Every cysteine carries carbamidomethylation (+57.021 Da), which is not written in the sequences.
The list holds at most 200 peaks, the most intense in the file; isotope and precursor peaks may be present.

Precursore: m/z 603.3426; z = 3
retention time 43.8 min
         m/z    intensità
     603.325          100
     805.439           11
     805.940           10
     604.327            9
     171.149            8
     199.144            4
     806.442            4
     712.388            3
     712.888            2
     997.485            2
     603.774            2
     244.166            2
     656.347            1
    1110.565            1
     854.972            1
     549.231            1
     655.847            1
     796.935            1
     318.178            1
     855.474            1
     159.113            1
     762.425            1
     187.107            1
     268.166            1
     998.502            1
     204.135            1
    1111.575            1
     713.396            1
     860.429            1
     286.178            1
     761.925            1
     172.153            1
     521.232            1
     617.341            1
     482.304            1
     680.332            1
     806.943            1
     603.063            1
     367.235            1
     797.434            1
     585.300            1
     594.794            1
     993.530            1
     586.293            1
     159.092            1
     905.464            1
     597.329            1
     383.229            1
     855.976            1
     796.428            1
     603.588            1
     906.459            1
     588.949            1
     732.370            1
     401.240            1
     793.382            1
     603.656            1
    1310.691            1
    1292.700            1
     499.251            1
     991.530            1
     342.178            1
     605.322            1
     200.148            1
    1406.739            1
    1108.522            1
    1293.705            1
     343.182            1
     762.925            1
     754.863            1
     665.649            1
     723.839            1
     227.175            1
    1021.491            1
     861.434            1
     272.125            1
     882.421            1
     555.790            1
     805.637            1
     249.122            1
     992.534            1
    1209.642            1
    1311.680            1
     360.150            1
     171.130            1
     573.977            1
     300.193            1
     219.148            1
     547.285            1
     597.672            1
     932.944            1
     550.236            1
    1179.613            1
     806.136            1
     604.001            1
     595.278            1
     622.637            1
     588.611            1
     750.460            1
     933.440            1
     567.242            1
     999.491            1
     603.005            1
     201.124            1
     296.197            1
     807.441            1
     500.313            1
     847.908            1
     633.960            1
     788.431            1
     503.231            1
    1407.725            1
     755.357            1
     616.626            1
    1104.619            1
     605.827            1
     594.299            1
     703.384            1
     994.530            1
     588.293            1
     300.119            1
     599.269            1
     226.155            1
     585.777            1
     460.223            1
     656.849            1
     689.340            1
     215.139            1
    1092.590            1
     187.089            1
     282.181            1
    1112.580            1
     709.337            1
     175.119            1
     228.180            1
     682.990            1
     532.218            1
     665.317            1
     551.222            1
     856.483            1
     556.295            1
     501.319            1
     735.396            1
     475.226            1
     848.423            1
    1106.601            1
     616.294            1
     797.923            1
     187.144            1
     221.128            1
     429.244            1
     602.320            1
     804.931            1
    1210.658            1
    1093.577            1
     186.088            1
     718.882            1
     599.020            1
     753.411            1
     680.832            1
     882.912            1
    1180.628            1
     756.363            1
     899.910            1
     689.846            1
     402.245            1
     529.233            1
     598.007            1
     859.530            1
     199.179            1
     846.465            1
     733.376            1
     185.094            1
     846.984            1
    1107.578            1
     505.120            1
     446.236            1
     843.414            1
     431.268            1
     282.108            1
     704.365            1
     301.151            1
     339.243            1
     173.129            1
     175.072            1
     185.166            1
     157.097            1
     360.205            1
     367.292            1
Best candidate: VVSVLTVLHQDWLNGK
Posterior probability: 99%
Other contenders: n/a
Mods: none; Explained intensity: 33%; Cleavages seen: 14 of 15; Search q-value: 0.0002; Order not fixed by the main ion series: G15-K16
Labelled peaks: 159.092 is W immonium, 171.149 is a2, 172.153 is a2 isotope, 173.129 is int. TV-CO, 187.107 is y2-NH3, 187.144 is int. LT-CO, 199.144 is b2, 200.148 is b2 isotope, 201.124 is int. TV, 204.135 is y2, 215.139 is int. LT, 268.166 is b3-H2O, 282.181 is int. SVL-H2O, 286.178 is b3, 300.193 is int. SVL, 301.151 is y3-NH3, 318.178 is y3, 367.235 is b4-H2O, 401.240 is int. SVLT, 402.245 is int. SVLT isotope, 431.268 is y4, 499.251 is y8++, 555.790 is y9++, 556.295 is y9++ isotope, 597.672 is p-NH3+++, 598.007 is p-NH3+++ isotope, 605.322 is y10++, 605.827 is y10++ isotope, 617.341 is y5, 655.847 is y11++, 656.347 is y11++ isotope, 656.849 is y11++ 2nd isotope, 703.384 is y12-H2O++, 712.388 is y12++, 712.888 is y12++ isotope, 713.396 is y12++ 2nd isotope, 732.370 is y6, 733.376 is y6 isotope, 753.411 is y13-NH3++, 761.925 is y13++, 762.425 is y13++ isotope, 762.925 is y13++ 2nd isotope, 796.428 is y14-H2O++, 796.935 is y14-NH3++, 797.434 is y14-NH3++ isotope, 805.439 is y14++, 805.940 is y14++ isotope, 806.442 is y14++ 2nd isotope, 806.943 is y14++ 3rd isotope, 846.465 is y15-NH3++, 854.972 is y15++, 855.474 is y15++ isotope, 855.976 is y15++ 2nd isotope, 856.483 is y15++ 3rd isotope, 860.429 is y7, 861.434 is y7 isotope, 997.485 is y8, 1110.565 is y9, 1111.575 is y9 isotope, 1112.580 is y9 2nd isotope, 1209.642 is y10, 1310.691 is y11, 1406.739 is y12-NH3

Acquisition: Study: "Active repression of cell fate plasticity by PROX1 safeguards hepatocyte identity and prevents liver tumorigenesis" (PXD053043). Organism of origin: Mus musculus. Conditions of this sample: strain: C57BL/6N; extract: nuclear lysate immunoprecipitation. The peptides come from proteins digested with trypsin. Acquisition details: instrument Orbitrap Exploris 480, fragmentation HCD.